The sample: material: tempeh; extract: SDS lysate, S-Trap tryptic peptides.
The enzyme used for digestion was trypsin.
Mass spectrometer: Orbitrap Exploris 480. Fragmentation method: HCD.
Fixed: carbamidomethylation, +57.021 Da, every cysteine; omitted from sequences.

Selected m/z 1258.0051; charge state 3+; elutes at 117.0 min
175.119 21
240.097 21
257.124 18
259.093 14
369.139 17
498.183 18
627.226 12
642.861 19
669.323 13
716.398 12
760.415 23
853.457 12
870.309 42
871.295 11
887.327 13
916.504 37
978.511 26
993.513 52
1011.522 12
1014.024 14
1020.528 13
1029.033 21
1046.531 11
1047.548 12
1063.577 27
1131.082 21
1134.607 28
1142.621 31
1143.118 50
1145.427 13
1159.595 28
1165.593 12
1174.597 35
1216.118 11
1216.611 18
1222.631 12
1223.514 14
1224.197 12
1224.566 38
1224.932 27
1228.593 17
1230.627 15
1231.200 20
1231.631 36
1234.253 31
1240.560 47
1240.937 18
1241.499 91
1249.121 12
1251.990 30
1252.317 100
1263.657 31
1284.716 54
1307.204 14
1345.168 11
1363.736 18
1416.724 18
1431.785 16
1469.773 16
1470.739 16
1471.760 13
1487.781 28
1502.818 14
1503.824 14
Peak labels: y12 = 1284.72; y12++ = 642.86; y13 = 1431.79; y13++ = 716.40; y14 = 1502.82; y21++ = 1143.12; y23++ = 1263.66; y24++ = 1307.20; y25++ = 1363.74; b10 = 1046.53; b11 = 1159.60; b14 = 1487.78; y18-NH3++ = 978.51; y21-NH3++ = 1134.61; b14-H2O = 1469.77; b14-NH3 = 1470.74; precursor-H2O+++ = 1251.99; precursor-NH3+++ = 1252.32; y14 isotope = 1503.82
Candidates, best first:
1) NFLAGSKDNVISQIPSQVQ[+0.9840]ELAFPGSAKDIENLIK [25%]
2) NFLAGSKDNVISQIPSQ[+0.9840]VQELAFPGSAKDIENLIK [25%]
3) NFLAGSKDNVISQIPSQVQELAFPGSAKDIENLIK isolated at M+1 [5%]
4) anything else [45%]